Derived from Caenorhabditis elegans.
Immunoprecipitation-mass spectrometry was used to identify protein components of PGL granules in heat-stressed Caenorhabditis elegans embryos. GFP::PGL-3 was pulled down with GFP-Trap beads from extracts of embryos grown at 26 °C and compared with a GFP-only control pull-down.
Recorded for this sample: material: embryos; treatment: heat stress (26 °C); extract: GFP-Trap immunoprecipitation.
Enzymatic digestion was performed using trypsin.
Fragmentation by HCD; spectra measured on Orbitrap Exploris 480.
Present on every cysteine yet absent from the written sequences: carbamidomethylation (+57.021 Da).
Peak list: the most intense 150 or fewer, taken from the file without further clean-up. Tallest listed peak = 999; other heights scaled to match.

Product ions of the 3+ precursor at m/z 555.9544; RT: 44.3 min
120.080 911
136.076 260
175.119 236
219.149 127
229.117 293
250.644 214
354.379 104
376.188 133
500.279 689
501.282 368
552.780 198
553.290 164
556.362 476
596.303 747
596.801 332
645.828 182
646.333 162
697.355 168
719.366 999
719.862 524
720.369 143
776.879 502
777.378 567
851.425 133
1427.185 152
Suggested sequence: IDFVSPYERPWTR [highly likely]
Modifications: none | Elemental formula: C78H112N20O21 | Calculated mass: 1664.8311 Da | Precursor error: +6.2 ppm | Intensity explained: 70% | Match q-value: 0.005 | From protein: Mitochondrial Ribosomal Protein, Small (mrps-30, O61818) | Position in protein: 108-120 | Organism: Caenorhabditis elegans | Neutral mass: 1664.841 Da | Order taken from the database: P6-T12
Identified fragments:
y_11++ 719.366
imm. F 120.080
y_9++ 596.303
y_12++ iso1 777.378
y_11++ iso1 719.862
y_12++ 776.879
y_9++ iso1 596.801
b_2 229.117
imm. Y 136.076
y_1 175.119
y_8++ 552.780
y_10++ 645.828
y_10++ iso1 646.333
y_11++ iso2 720.369
b_3 376.188